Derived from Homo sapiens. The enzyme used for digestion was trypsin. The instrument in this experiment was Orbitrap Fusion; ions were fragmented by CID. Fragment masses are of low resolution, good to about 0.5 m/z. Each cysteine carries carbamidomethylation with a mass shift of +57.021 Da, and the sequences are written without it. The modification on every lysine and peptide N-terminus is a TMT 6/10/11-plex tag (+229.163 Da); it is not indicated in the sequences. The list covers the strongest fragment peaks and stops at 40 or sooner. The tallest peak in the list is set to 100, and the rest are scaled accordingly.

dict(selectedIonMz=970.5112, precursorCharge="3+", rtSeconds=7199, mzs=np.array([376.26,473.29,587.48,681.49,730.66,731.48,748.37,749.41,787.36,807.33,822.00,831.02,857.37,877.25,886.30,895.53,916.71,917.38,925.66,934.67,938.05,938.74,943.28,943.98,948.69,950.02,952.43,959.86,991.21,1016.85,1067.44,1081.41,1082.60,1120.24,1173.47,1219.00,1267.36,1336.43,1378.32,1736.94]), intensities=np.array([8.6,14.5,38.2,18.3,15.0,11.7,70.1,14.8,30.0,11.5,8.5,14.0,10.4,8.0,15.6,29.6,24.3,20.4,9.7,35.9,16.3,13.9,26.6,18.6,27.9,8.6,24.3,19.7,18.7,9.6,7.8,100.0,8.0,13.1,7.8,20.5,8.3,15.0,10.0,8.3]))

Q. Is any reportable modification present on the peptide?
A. Modifications to report: none.

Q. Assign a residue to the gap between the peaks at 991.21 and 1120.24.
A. The residue mass of glutamate (E) is 129.04, which matches the gap of 129.03.

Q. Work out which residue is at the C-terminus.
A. Lysine, K.

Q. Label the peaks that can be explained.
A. b16^2 1081.41, y4 748.37, b6^2 587.48, y6 934.67, b10^2 787.36, b12^2 895.53, y18^2 1219.00, y6-NH3 or y15-H2O^2 917.38, b13^2 959.86, y7 991.21, b8^2 681.49, b12-H2O^2 886.30, b9^2 730.66, y10 1336.43, y4 iso1 749.41, b2 473.29, b11^2 831.02, y8 1120.24, b15^2 1016.85, y1 376.26, b11-H2O^2 822.00, y14 1736.94, y5 877.25, b6 1173.47

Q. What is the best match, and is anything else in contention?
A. QDKPMDTSVLSEEGGEPFQK
Confidence in the match: 99%

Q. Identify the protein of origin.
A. TP53-binding protein 1 (TP53BP1, Q12888), residues 388 to 407.